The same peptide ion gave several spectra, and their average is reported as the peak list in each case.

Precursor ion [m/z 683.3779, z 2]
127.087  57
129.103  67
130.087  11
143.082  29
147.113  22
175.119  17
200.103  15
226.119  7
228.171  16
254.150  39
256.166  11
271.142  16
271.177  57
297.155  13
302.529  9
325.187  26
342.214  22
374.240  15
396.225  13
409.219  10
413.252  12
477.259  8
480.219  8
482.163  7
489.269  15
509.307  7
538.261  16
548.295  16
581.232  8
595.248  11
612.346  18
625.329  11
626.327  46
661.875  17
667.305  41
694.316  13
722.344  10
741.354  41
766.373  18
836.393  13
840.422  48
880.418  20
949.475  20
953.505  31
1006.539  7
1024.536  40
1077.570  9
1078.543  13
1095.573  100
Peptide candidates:
1) VK(carb)AALVDHDNIK: probable
2) (carb)-VKAALVDHDNIK: unlikely
Same sequence; the site is what is uncertain.
Modified residues: carbamylation on K2
Chemical formula: C59H100N18O19
Calculated mass: 1364.7412 Da
Intensity explained: 66%
Protein match: Osmotically-inducible protein Y (osmY, P0AFH8)
Position in protein: 63-74
Peak identities under the best match:
- y1-H2O, 129.103
- y1-NH3, 130.087
- internal AA, 143.082
- y1, 147.113
- b2-NH3, 254.150
- internal AAL, 256.166
- b2, 271.177
- b3-NH3, 325.187
- b3, 342.214
- y3, 374.240
- b4-NH3, 396.225
- b4, 413.252
- y8++, 477.259
- internal HDNI, 480.219
- internal DHDN, 482.163
- y4, 489.269
- b5-NH3, 509.307
- y10++, 548.295
- y11-NH3++, 625.329
- y5, 626.327
- y6, 741.354
- y7, 840.422
- y8, 953.505
- y9-H2O, 1006.539
- y9, 1024.536
- y10-H2O, 1077.570
- y10, 1095.573

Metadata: Material from Escherichia coli was analysed. Fragmented by HCD.